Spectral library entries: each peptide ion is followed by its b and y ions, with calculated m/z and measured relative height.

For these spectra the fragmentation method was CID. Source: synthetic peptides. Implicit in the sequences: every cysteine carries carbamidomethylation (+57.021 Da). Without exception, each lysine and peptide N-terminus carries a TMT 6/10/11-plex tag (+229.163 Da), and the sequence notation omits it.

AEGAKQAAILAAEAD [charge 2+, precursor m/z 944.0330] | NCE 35
430.25	3	b2
558.31	15	b4
589.28	1	y6
593.35	43	b8(2+)
649.90	65	b9(2+)
706.44	77	b10(2+)
741.96	92	b11(2+)
777.47	57	b12(2+)
842.00	100	b13(2+)
877.51	51	b14(2+)
915.57	3	b5
1043.62	3	b6
1114.66	5	b7
1185.70	7	b8
1298.78	10	b9
1329.76	1	y11
1411.87	3	b10
1457.82	2	y13
1482.90	1	b11

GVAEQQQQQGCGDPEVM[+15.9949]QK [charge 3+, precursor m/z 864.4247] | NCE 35
287.19	1	b1
326.19	8	y3(2+)
375.72	3	y4(2+)
376.28	18	y1
386.26	10	b2
457.30	13	b3
488.77	100	y6(2+)
504.33	17	y2
546.28	5	y7(2+)
574.79	12	y8(2+)
586.34	14	b4
651.37	55	y3
654.81	11	y9(2+)
683.32	42	y10(2+)
714.40	34	b5
747.35	22	y11(2+)
750.44	32	y4
811.38	18	y12(2+)
842.46	28	b6
875.41	6	y13(2+)
879.48	3	y5
939.44	8	y14(2+)
970.52	32	b7
976.53	66	y6
1003.47	2	y15(2+)
1067.99	3	y16(2+)
1091.56	6	y7
1098.57	23	b8
1148.58	12	y8
1226.63	26	b9
1283.65	6	b10
1308.61	3	y9
1365.63	11	y10
1443.68	3	b11
1493.69	2	y11
1500.71	5	b12
1615.73	28	b13
1841.83	1	b15

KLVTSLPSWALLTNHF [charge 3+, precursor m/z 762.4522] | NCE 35
294.22	4	b1(2+)
303.15	11	y2
350.76	11	b2(2+)
400.29	25	b3(2+)
417.19	5	y3
450.82	19	b4(2+)
494.33	59	b5(2+)
501.26	6	y8(2+)
518.24	12	y4
544.78	2	y9(2+)
550.88	58	b6(2+)
587.43	6	b1
593.31	5	y10(2+)
599.40	5	b7(2+)
631.32	13	y5
642.92	18	b8(2+)
649.85	4	y11(2+)
693.36	18	y12(2+)
700.51	3	b2
735.96	16	b9(2+)
743.89	7	y13(2+)
744.40	14	y6
771.48	100	b10(2+)
799.58	7	b3
815.44	8	y7
828.02	97	b11(2+)
884.56	40	b12(2+)
900.63	4	b4
935.08	12	b13(2+)
987.66	8	b5
992.11	24	b14(2+)
1001.52	5	y8
1088.55	6	y9
1100.74	27	b6
1185.61	35	y10
1284.83	2	b8
1298.69	1	y11
1385.72	2	y12
1470.91	2	b9
1486.77	4	y13
1541.95	1	b10

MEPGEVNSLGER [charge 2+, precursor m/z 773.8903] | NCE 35
361.21	23	b1
474.27	2	y4
490.25	62	b2
561.30	4	y5
587.31	1	b3
644.33	5	b4
675.34	5	y6
872.44	9	b6
903.45	2	y8
960.47	4	y9
986.48	7	b7
1057.53	100	y10
1073.51	6	b8
1186.60	23	b9
1243.62	3	b10
1372.66	13	b11

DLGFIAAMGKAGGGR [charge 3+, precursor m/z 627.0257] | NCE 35
289.16	2	y3
345.20	47	b1
346.18	18	y4
387.74	4	y6(2+)
416.25	16	y7(2+)
417.22	16	y5
458.28	16	b2
481.77	18	y8(2+)
515.30	27	b3
517.29	20	y9(2+)
552.81	20	y10(2+)
609.35	29	y11(2+)
662.37	90	b4
682.89	16	y12(2+)
711.40	75	y13(2+)
731.93	53	b10(2+)
767.94	100	y14(2+)
774.48	12	y6
775.46	45	b5
795.96	12	b12(2+)
824.47	10	b13(2+)
831.50	31	y7
846.49	33	b6
852.98	45	b14(2+)
917.53	29	b7
962.54	16	y8
1033.58	16	y9
1048.57	8	b8
1104.61	16	y10
1105.59	12	b9
1217.70	4	y11

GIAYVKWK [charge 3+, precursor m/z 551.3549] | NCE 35
287.19	21	b1
376.28	51	y1
400.28	36	b2
460.31	53	y3(2+)
471.31	29	b3
509.84	32	y4(2+)
562.36	58	y2
591.38	45	y5(2+)
626.89	100	y6(2+)
634.38	26	b4
638.89	42	b7(2+)
683.44	30	y7(2+)
733.44	26	b5
919.61	10	y3
1018.68	4	y4
1090.70	2	b6
1181.74	1	y5

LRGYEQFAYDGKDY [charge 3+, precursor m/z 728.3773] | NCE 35
278.69	2	b3(2+)
343.25	1	b1
360.22	1	b4(2+)
424.75	14	b5(2+)
488.77	22	b6(2+)
495.24	2	y6(2+)
499.36	1	b2
530.76	7	y7(2+)
556.38	3	b3
562.31	35	b7(2+)
597.83	51	b8(2+)
654.37	3	y3
668.32	100	y9(2+)
679.36	25	b9(2+)
711.39	47	y4
719.44	4	b4
736.87	35	b10(2+)
765.38	3	b11(2+)
826.41	27	y5
848.48	4	b5
920.94	2	y13(2+)
944.01	2	b12(2+)
976.54	8	b6
989.48	17	y6
1001.53	2	b13(2+)
1060.51	10	y7
1123.61	3	b7
1194.65	7	b8
1207.58	2	y8
1357.71	1	b9
1472.74	2	b10

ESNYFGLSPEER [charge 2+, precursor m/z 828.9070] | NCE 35
304.16	57	y2
359.21	27	b1
433.20	1	y3
446.24	13	b2
530.26	36	y4
560.29	34	b3
617.29	41	y5
723.35	52	b4
730.37	11	y6
787.39	53	y7
870.42	44	b5
927.44	41	b6
934.46	48	y8
1040.53	80	b7
1097.53	32	y9
1127.56	100	b8
1211.57	20	y10
1224.61	2	b9
1298.60	59	y11
1353.65	72	b10
1482.69	41	b11